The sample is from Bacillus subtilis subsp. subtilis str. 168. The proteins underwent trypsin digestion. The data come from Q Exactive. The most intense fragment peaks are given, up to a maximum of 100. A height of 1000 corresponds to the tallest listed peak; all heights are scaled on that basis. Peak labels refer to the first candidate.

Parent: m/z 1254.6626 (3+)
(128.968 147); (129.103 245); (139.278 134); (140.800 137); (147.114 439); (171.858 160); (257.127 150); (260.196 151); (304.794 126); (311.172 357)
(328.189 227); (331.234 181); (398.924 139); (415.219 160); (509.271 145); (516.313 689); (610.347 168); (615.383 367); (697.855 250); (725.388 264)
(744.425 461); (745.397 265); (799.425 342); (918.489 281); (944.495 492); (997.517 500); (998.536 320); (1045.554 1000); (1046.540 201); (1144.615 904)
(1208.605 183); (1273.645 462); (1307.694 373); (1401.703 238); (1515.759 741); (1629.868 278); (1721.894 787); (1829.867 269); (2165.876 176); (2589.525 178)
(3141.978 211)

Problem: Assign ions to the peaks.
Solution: 147.114: y1+ | 260.196: y2+ | 331.234: y3+ | 516.313: y5+ | 615.383: y6+ | 744.425: y7+ | 944.495: y9+ | 1045.554: y10+ | 1144.615: y11+ | 1273.645: y12+ | 1401.703: y13+ | 1515.759: y14+ | 799.425: b8+ | 997.517: b10+ | 1208.605: b12+ | 1307.694: b13+ | 697.855: b14++ | 1721.894: b17+ | 129.103: y1-H2O+ | 745.397: b15-H2O++ | 311.172: internal PNV | 415.219: internal SLVD | 509.271: internal PTPNV

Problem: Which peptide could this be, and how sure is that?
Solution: LNGGAMRVPTPNVSLVDLVAELNQEVTAEEVNAALK, 0.99

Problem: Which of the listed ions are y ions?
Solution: y1, y2, y3, y5, y6, y7, y9, y10, y11, y12, y13 and y14.